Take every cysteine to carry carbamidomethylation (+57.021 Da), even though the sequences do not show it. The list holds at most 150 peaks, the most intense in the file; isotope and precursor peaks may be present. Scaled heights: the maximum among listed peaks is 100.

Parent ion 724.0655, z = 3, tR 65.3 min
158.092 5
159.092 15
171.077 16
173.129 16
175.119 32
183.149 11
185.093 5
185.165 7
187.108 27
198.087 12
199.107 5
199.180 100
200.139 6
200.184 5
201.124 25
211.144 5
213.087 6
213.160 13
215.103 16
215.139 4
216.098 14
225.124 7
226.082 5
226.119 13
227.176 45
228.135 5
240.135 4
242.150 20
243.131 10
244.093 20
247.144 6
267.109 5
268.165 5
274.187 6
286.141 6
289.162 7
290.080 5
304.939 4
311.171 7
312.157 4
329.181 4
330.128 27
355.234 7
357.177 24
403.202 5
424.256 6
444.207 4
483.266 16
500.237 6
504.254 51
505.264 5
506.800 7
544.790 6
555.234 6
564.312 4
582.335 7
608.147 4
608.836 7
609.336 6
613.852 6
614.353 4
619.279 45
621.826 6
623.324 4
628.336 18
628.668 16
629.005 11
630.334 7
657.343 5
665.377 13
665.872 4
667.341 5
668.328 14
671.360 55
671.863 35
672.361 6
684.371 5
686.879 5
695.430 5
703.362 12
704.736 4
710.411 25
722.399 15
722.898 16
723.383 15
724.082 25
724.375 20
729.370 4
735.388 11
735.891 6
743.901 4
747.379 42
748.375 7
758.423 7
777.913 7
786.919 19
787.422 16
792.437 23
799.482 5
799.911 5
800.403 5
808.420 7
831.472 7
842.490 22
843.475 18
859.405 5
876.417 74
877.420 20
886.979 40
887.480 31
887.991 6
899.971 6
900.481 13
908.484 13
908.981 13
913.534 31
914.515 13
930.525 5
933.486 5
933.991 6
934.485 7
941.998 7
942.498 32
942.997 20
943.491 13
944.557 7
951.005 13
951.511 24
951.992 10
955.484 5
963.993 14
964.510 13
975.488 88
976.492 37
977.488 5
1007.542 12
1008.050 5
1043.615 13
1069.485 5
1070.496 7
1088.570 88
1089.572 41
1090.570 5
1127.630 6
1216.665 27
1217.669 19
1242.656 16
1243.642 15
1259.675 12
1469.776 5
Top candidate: unknown

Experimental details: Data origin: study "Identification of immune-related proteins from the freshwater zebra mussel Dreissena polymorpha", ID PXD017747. The specimen is from Dreissena polymorpha. Digestion was done with trypsin. Which instrument? Q Exactive HF.